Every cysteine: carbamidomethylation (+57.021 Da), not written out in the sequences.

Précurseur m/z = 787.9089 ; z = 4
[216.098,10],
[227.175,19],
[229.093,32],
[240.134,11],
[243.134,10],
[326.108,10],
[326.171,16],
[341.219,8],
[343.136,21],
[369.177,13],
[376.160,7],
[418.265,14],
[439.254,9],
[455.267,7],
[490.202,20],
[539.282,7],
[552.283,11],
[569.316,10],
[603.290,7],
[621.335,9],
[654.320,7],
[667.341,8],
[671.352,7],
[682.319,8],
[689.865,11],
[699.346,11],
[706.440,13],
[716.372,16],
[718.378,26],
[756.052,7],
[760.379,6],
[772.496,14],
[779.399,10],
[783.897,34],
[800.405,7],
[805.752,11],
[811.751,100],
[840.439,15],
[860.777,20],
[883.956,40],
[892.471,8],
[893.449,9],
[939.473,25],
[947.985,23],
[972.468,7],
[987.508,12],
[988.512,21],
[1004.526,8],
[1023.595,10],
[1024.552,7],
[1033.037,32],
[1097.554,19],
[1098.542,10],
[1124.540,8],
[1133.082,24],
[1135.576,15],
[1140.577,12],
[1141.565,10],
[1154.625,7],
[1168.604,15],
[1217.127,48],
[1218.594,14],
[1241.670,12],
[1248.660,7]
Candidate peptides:
- LINNNFPAAEGLQSIMGHSMGGHGALISALK - 99%
Molecular formula: C137H222N40O41S2; Monoisotopic mass: 3147.5958 Da; Precursor mass error: +3.4 ppm; Share of listed intensity explained: 74%; Cleavages seen: 21 of 30; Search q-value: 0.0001; Observed mass: 3147.606 Da; Order not fixed by the main ion series: G21-H23, G24-I27, S28-K31
Identified fragments:
216.098	QS internal
227.175	b2
229.093	NN internal
240.134	PAA internal
341.219	b3
343.136	NNN internal
369.177	PAAE internal
376.160	NNF internal
418.265	y4
455.267	b4
490.202	NNNF internal
539.282	PAAEGL internal
552.283	b5-NH3
621.335	y13++
689.865	y14++
699.346	b6-NH3
716.372	b6
718.378	y15++
772.496	y8
779.399	y24+++
783.897	y16++
811.751	y25+++
840.439	y17++
860.777	y26+++
883.956	y18++
939.473	y19-NH3++
947.985	y19++
1004.526	y20++
1023.595	y11
1033.037	y21++
1097.554	y22++
1124.540	b11-NH3
1133.082	y23++
1141.565	b11
1154.625	y12
1168.604	y24++
1217.127	y25++
1241.670	y13

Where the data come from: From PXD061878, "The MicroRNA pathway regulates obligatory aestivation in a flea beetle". The sample derives from Psylliodes chrysocephalus. The sample: material: whole body, adult females (pool of 4). Protein cleavage by trypsin. The peptide ions were fragmented by HCD; the mass spectrometer was Q Exactive.